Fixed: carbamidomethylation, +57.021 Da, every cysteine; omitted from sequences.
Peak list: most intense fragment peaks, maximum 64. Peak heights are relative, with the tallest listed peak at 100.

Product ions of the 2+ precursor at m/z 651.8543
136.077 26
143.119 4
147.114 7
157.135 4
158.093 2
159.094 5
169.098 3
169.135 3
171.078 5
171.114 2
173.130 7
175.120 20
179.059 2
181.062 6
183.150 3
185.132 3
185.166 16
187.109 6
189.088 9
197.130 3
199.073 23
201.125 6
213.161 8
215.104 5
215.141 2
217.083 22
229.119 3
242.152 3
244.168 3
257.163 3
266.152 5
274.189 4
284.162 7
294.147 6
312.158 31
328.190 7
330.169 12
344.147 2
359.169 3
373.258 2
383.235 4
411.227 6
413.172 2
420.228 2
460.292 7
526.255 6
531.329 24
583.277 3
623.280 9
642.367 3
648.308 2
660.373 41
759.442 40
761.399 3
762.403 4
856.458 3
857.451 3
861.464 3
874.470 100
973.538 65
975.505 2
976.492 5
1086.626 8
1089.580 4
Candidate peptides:
#1 ESIVDVEASVVR [0.99]
Formula: C55H95N15O21
Precursor mass error: +8.7 ppm
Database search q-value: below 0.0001
Protein match: Aspartate--tRNA ligase, cytoplasmic (A0A8R2M3E1)
Location: 142-153
Protein's organism: Bombyx mori
Neutral mass: 1301.694 Da
Order taken from the database: E1-S2
Ion assignments:
m/z 175.120: y_1
m/z 274.189: y_2
m/z 373.258: y_3
m/z 460.292: y_4
m/z 531.329: y_5
m/z 660.373: y_6
m/z 759.442: y_7
m/z 874.470: y_8
m/z 973.538: y_9
m/z 1086.626: y_10
m/z 217.083: b_2
m/z 330.169: b_3
m/z 158.093: y_1-NH3
m/z 257.163: y_2-NH3
m/z 642.367: y_6-H2O
m/z 856.458: y_8-H2O
m/z 857.451: y_8-NH3
m/z 199.073: b_2-H2O
m/z 312.158: b_3-H2O
m/z 411.227: b_4-H2O
m/z 526.255: b_5-H2O
m/z 189.088: a_2
m/z 169.098: SV-H2O internal
m/z 173.130: SI-CO internal
m/z 185.166: IV-CO internal
m/z 187.109: SV internal
m/z 201.125: SI internal
m/z 213.161: IV internal
m/z 215.104: VD internal
m/z 229.119: VE internal
m/z 328.190: IVD internal
m/z 344.147: DVE internal

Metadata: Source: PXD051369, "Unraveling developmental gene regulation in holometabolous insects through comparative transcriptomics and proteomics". The sample is from Bombyx mori. Sample details: material: whole animal; time: egg, freshly laid (white); stage: egg. The sample was digested using trypsin. Spectra were recorded on Orbitrap Exploris 480 using HCD fragmentation.